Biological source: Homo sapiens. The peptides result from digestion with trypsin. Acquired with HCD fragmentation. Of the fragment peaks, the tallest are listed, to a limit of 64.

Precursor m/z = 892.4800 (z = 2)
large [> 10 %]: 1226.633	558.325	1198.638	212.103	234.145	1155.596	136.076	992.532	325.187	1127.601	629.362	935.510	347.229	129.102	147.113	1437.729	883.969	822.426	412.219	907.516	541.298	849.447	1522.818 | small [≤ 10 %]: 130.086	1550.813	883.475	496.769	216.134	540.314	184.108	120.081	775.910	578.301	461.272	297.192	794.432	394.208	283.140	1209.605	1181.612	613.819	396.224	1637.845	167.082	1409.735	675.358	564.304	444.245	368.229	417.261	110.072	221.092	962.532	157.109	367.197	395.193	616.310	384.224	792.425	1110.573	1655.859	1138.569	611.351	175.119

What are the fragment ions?
* 120.08 = imm F
* 129.10 = y_1-H2O
* 130.09 = y_1-NH3
* 136.08 = imm Y
* 147.11 = y_1
* 184.11 = int PN-CO
* 212.10 = int PN
* 216.13 = y_2-H2O
* 221.09 = int GY
* 234.15 = y_2
* 283.14 = int APN
* 325.19 = int PNL
* 347.23 = y_3
* 396.22 = int APNL
* 412.22 = int PNLS
* 417.26 = b_3
* 444.25 = y_4-NH3
* 461.27 = y_4
* 496.77 = b_10²⁺
* 540.31 = y_5-H2O
* 541.30 = y_5-NH3
* 558.33 = y_5
* 578.30 = b_11²⁺
* 611.35 = y_6-H2O
* 613.82 = b_12²⁺
* 629.36 = y_6
* 675.36 = b_7
* 775.91 = b_15²⁺
* 792.43 = y_7
* 794.43 = a_8
* 822.43 = b_8
* 849.45 = y_8
* 883.48 = precursor-H2O²⁺
* 883.97 = precursor-NH3²⁺
* 907.52 = a_9
* 935.51 = b_9
* 962.53 = y_9
* 992.53 = b_10
* 1127.60 = a_11
* 1138.57 = b_11-NH3
* 1155.60 = b_11
* 1198.64 = a_12
* 1209.61 = b_12-NH3
* 1226.63 = b_12
* 1409.74 = a_14
* 1437.73 = b_14
* 1522.82 = a_15
* 1550.81 = b_15
* 1637.85 = b_16

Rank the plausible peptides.
RFLGSGGFIGYAPNLSK [very high, 99%]

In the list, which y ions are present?
y1, y2, y3, y4, y5, y6, y7, y8 and y9.